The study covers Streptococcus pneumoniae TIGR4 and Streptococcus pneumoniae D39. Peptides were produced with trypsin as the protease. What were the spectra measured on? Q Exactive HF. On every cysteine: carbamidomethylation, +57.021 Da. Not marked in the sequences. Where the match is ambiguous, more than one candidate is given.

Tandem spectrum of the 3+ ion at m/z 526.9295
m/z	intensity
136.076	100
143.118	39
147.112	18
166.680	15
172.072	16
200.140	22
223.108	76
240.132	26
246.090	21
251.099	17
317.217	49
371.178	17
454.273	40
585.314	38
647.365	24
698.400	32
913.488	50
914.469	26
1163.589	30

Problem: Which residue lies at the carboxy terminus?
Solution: It is lysine (K).

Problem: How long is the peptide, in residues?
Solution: Number of residues: 14.

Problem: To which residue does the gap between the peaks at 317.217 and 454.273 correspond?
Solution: Spacing 137.056 -> histidine (H), residue mass 137.059.

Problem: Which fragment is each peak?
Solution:
147.112: y1
317.217: y3
454.273: y4
585.314: y5
698.400: y6
913.488: y8
1163.589: y10
246.090: b2
172.072: internal NG
136.076: imm Y

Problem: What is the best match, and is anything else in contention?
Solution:
#1 MNGLSYSQLMHGLK [99%]

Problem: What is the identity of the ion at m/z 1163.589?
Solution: The annotation at m/z 1163.589 is y10, which stands for the last 10 residues (SYSQLMHGLK), charge 1+.

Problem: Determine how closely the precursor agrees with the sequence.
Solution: Calculated m/z: 526.9304; error: -1.7 ppm.

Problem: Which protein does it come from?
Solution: Large ribosomal subunit protein bL20 (rplT, Q04KW7, Streptococcus pneumoniae), residues 71 to 84.